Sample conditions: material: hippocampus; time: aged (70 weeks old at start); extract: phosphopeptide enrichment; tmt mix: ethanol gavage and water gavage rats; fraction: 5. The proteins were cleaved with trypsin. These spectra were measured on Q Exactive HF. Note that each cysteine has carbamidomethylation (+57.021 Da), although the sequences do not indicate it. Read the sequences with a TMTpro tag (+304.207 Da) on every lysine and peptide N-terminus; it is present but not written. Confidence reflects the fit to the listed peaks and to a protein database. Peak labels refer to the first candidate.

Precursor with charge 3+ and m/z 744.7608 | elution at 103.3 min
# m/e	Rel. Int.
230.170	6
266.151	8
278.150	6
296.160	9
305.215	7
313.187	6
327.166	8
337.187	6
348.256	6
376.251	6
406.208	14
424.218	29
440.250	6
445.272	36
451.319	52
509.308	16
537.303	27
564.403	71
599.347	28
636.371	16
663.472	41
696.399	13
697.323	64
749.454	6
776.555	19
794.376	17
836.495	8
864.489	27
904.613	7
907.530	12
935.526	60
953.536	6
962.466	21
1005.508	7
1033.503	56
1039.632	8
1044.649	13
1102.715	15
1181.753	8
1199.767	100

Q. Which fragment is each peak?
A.
  451.319 y_1
  564.403 y_2
  663.472 y_3
  776.555 y_4
  904.613 y_5
  1102.715 y_7
  1199.767 y_8
  376.251 b_1
  697.323 b_4
  794.376 b_5
  962.466 b_7
  1033.503 b_8
  1181.753 y_8-H2O
  445.272 b_2-H3PO4
  599.347 b_4-H3PO4
  696.399 b_5-H3PO4
  864.489 b_7-H3PO4
  935.526 b_8-H3PO4
  348.256 a_1
  1005.508 a_8
  266.151 int(PPA)
  278.150 int(PPT-H2O)
  296.160 int(PPT)
  327.166 int(PTQ)
  337.187 int(PPAA)
  424.218 int(PPTQ)
  440.250 int(PTQL)
  537.303 int(PPTQL)
  636.371 int(PPTQLV)
  305.215 tag ion

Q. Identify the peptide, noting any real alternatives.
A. {"AS(+79.97)PGPPAAPPTQLVLK": "99%"}

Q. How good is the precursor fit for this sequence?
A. The expected m/z is 744.7598, making the error +1.3 ppm.

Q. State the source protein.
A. ubiquitinyl hydrolase 1 (Otud7a, A0ABK0LYK0), residues 719 to 734.

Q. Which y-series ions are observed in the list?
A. y1, y2, y3, y4, y5, y7 and y8.